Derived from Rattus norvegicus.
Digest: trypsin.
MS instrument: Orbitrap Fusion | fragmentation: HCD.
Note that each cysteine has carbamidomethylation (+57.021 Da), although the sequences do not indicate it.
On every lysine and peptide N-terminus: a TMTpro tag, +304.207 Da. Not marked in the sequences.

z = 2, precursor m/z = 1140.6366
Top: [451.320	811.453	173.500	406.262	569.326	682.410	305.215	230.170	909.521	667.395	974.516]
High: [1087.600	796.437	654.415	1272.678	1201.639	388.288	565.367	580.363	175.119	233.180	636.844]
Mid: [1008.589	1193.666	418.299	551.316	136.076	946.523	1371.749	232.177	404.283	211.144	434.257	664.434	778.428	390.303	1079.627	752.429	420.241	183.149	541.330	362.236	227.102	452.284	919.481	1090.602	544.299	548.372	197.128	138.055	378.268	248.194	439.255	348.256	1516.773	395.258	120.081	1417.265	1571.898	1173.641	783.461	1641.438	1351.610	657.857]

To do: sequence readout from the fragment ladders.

For the precursor at m/z 1140.6366 in charge state 2+, the neutral mass is 2279.259 Da.

Beginning at water plus a proton (19.018), read the y ions from the C-terminus:
y1 451.320: +432.302 = K(+304.21)
y2 580.363: +129.043 = E
y3 667.395: +87.032 = S
y4 796.437: +129.042 = E
y5 909.521: +113.084 = L/I
y6 1008.589: +99.068 = V
y7 1079.627: +71.038 = A
y8 1193.666: +114.039 = N
Between the last y ion and the whole peptide (MH+): 1086.60 = an unresolved gap

Stepping through the b ions from the N-terminus, beginning from a proton (1.007):
b1 406.262: +405.255 = T with the terminal +304.21
b2 569.326: +163.064 = Y
b3 682.410: +113.084 = L/I
b4 811.453: +129.043 = E
b5 974.516: +163.063 = Y
b6 1087.600: +113.084 = L/I
b7 1201.639: +114.039 = N
b8 1272.678: +71.039 = A
b9 1371.749: +99.071 = V

Peptide matched to the spectrum: TYIEYLNAVIESEK, computed mass 2279.255 Da. The ladders do not distinguish L from I.

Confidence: very strong
Annotated peaks: 136.076 imm. Y, 305.215 tag ion, 378.268 a1, 406.262 b1, 451.320 y1, 541.330 a2, 551.316 b2-18, 569.326 b2, 580.363 y2, 654.415 a3, 667.395 y3, 682.410 b3, 778.428 y4-18, 783.461 a4, 796.437 y4, 811.453 b4, 909.521 y5, 946.523 a5, 974.516 b5, 1008.589 y6, 1079.627 y7, 1087.600 b6, 1173.641 a7, 1193.666 y8, 1201.639 b7, 1272.678 b8, 1371.749 b9